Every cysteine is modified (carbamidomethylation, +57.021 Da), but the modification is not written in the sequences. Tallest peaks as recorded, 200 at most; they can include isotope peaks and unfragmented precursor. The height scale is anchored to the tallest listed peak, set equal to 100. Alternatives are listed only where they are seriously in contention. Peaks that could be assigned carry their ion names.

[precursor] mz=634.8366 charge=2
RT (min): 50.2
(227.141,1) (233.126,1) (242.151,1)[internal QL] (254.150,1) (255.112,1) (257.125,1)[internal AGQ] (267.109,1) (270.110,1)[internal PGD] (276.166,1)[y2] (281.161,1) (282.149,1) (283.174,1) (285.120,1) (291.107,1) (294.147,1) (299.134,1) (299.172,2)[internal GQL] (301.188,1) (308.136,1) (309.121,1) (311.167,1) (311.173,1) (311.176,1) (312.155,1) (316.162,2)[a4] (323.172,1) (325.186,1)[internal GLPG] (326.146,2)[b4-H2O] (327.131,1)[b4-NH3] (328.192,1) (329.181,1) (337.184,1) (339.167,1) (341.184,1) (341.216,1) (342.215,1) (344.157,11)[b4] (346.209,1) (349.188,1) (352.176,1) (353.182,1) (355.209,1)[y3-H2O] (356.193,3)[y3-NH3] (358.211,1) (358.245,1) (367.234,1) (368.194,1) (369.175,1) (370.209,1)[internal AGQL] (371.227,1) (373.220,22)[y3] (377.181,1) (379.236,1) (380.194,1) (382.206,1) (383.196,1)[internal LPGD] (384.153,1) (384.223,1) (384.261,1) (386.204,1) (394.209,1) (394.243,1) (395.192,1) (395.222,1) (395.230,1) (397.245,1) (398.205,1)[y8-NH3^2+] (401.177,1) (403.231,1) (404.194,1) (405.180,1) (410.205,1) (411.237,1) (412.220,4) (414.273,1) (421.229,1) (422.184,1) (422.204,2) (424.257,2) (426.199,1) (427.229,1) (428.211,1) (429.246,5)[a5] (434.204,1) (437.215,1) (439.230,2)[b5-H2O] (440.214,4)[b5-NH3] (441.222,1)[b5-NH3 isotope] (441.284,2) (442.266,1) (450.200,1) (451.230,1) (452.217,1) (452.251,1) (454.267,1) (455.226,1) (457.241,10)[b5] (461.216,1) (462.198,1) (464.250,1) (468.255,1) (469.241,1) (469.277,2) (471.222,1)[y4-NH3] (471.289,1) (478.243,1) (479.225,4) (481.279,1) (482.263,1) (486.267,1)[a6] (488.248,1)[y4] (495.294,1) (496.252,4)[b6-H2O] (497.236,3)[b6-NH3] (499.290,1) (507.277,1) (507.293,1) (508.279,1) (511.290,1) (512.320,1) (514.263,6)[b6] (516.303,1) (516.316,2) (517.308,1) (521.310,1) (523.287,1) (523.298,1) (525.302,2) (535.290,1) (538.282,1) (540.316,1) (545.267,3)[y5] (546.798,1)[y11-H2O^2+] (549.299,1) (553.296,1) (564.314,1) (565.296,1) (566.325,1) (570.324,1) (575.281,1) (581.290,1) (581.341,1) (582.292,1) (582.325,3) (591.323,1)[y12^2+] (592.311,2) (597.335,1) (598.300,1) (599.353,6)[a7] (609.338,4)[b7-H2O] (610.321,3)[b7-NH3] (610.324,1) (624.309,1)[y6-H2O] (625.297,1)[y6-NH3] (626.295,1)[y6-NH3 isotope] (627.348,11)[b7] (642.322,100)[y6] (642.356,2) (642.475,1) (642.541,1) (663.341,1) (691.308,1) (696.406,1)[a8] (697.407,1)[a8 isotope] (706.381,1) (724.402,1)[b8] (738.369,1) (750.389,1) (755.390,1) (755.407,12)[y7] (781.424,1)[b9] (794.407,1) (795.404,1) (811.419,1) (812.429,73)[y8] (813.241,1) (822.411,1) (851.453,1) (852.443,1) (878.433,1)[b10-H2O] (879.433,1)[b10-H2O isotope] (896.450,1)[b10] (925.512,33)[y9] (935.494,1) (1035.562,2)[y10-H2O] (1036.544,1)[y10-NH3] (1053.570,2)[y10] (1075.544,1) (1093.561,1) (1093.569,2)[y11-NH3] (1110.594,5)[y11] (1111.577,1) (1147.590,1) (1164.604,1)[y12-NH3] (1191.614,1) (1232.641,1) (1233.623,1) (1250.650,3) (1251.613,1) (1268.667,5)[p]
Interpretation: SAGQLGLPGDPTR
Estimated confidence: 99%
Molecular formula: C53H89N17O19 | Monoisotopic mass: 1267.6521 Da | Precursor error: +5.2 ppm | Share of listed intensity explained: 81% | Bond coverage: 11 of 12 | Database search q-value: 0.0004 | From protein: Virion protein (A0A6M4B745) | Position in protein: 30-42 | Observed mass: 1267.659 Da

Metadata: Peptides were produced with trypsin as the protease. The instrument in this experiment was timsTOF HT.